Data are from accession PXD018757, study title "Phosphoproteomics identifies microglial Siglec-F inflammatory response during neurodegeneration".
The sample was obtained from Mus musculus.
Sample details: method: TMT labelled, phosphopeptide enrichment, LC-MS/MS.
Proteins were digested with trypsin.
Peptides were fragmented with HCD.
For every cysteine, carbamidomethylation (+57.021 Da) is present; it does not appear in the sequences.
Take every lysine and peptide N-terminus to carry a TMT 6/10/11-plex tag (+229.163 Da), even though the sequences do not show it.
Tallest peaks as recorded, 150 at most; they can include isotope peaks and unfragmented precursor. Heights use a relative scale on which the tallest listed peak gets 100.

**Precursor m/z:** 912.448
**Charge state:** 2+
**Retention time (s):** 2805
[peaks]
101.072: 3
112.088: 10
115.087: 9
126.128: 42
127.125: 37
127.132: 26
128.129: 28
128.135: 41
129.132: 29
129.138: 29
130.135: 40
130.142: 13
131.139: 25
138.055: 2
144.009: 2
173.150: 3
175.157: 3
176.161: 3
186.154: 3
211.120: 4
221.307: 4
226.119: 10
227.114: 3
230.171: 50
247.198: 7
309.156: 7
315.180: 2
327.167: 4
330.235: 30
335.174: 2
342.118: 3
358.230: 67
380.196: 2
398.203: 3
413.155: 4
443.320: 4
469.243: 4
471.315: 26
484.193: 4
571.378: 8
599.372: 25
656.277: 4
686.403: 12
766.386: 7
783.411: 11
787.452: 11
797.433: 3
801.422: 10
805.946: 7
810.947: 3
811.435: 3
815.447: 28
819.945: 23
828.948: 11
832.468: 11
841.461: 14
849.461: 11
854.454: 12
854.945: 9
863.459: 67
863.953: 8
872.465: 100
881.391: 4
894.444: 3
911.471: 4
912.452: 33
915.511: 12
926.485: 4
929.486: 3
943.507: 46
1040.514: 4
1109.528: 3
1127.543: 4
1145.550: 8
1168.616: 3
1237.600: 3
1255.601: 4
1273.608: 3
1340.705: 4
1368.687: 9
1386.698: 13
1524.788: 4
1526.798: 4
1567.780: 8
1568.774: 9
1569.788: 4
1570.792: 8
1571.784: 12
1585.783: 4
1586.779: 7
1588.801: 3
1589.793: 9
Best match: QLQSEQPQTAAARS(+79.97)
Confidence: 0.99
Modified residues: phosphorylation on S14 | Theoretical neutral mass: 1822.8777 Da | Bond coverage: 11 of 13 | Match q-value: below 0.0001 | Source protein: V-type proton ATPase subunit H (Atp6v1h, Q8BVE3) | Protein positions: 470-483 | Species: Mus musculus | Neutral mass: 1822.881 Da | Residues the ladder does not order: P7-Q8, T9-A10
Peaks accounted for: 101.072 [imm. Q] | 112.088 [imm. R-NH3] | 126.128 [tag reporter] | 127.125 [tag reporter] | 127.132 [tag reporter] | 128.129 [tag reporter] | 128.135 [tag reporter] | 129.132 [tag reporter] | 129.138 [tag reporter] | 130.135 [tag reporter] | 130.142 [tag reporter] | 131.139 [tag reporter] | 226.119 [QP internal] | 230.171 [intact tag] | 309.156 [PQT-H2O internal] | 315.180 [y3-H3PO4] | 327.167 [PQT internal] | 330.235 [a1] | 342.118 [y2] | 358.230 [b1] | 398.203 [PQTA internal] | 413.155 [y3] | 443.320 [a2] | 469.243 [PQTAA internal] | 471.315 [b2] | 484.193 [y4] | 571.378 [a3] | 599.372 [b3] | 656.277 [y6] | 686.403 [b4] | 783.411 [y8-H3PO4] | 787.452 [a5] | 797.433 [b5-H2O] | 811.435 [b13-NH3^2] | 815.447 [b5] | 819.945 [b13^2] | 863.459 [p-H3PO4^2] | 881.391 [y8] | 912.452 [p^2] | 915.511 [a6] | 926.485 [b6-NH3] | 943.507 [b6] | 1040.514 [y10-H3PO4] | 1127.543 [y11-H3PO4] | 1168.616 [b8] | 1255.601 [y12-H3PO4] | 1340.705 [b10] | 1368.687 [y13-H3PO4]